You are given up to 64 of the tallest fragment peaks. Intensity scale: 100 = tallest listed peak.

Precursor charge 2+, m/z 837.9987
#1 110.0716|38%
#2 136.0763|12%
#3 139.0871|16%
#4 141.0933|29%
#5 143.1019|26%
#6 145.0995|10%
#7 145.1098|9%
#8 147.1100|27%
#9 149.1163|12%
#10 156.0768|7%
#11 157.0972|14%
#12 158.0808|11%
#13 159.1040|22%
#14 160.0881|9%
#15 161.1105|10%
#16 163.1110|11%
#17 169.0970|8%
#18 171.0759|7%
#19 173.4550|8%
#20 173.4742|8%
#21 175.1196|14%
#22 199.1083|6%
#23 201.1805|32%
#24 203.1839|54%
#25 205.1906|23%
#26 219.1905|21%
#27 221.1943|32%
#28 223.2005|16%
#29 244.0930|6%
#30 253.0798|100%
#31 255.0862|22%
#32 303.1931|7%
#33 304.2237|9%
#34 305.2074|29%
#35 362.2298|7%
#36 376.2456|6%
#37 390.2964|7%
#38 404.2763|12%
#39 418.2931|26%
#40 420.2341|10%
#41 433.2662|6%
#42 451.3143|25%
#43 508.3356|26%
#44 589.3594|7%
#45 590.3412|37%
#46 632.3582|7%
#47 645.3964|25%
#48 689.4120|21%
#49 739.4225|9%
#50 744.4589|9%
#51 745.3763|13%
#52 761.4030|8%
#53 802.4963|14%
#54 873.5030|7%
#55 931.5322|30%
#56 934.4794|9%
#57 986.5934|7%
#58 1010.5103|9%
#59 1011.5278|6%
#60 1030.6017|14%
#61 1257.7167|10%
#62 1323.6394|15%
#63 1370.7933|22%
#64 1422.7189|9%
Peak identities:
451.3143: y1 +K[iTRAQ8plex]
508.3356: y2 +G
645.3964: y3 +H
744.4589: y4 +V
873.5030: y5 +E
986.5934: y6 +I
1257.7167: y9 +GDV
418.2931: b1 +[iTRAQ8plex]-L
590.3412: b3 +GD
689.4120: b4 +V
802.4963: b5 +I
931.5322: b6 +E
1030.6017: b7 +V
390.2964: a1
110.0716: imm(H)
Matches: {"[iTRAQ8plex]-LGDVIEVHGK[iTRAQ8plex]": "99%"}
PTMs: an iTRAQ 8-plex tag on the N-terminus and an iTRAQ 8-plex tag on K10
Elemental formula: C61[13C]14H127N19[15N]2O21
Calculated mass: 1673.9926 Da
Mass error: -5.8 ppm
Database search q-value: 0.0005
Residues whose order the peaks leave open: G2-D3

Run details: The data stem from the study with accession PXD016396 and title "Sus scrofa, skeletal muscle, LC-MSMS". The sample derives from Sus scrofa domesticus. Sample conditions: run type: fraction series; strain: Duroc x Landrace x Large White crossbred; material: longissimus dorsi skeletal muscle; multiplexed diets: control (1.31% lysine), lysine deficiency (0.83% lysine), lysine rescue, pooled reference; fraction: 12. Protein cleavage by trypsin. Setup: Orbitrap Fusion, HCD.